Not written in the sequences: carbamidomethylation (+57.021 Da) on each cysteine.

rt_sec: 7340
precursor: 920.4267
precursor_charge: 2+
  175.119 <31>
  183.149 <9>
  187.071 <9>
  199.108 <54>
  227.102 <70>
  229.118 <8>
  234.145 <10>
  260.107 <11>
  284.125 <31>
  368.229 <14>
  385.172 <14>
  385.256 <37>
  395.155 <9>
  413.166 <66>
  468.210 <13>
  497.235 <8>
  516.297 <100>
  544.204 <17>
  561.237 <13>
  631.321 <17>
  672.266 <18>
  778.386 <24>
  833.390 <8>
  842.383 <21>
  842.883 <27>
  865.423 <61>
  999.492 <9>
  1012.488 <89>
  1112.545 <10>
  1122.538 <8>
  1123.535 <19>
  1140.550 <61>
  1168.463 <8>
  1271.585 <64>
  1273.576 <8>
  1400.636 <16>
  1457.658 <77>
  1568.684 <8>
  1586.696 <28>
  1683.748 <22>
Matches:
  GVPEGEMQFSFDMPLR	99%
Theoretical neutral mass: 1838.8331 Da
Mass error: +3.1 ppm
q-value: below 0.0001
From protein: Two-component system response regulator(CheY-like receiver) (Rmet_3559, Q1LHE5)
Position in protein: 166-181
Species: Cupriavidus metallidurans
Neutral mass: 1838.839 Da
Residues whose order the peaks leave open: G1-V2, P14-L15
Peak labels: y1 = 175.119, y3 = 385.256, y4 = 516.297, y5 = 631.321, y6 = 778.386, y7 = 865.423, y8 = 1012.488, y9 = 1140.550, y10 = 1271.585, y11 = 1400.636, y12 = 1457.658, y13 = 1586.696, y14 = 1683.748, y14++ = 842.383, y3-NH3 = 368.229, y9-H2O = 1122.538, y9-NH3 = 1123.535, y13-H2O = 1568.684, internal EG = 187.071, internal PE-CO = 199.108, internal PE = 227.102, internal MQ = 260.107, internal PEG = 284.125, internal PEGE = 413.166, internal PEGEM = 544.204, internal PEGEMQ = 672.266, y14++ M+1 = 842.883

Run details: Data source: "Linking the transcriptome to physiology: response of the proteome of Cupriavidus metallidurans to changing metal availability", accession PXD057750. In terms of species, the sample is from Cupriavidus metallidurans CH34. Experimental condition: medium: Tris-buffered mineral salt medium with sodium gluconate. The protease used was trypsin. Fragmentation by HCD; spectra measured on Orbitrap Exploris 480.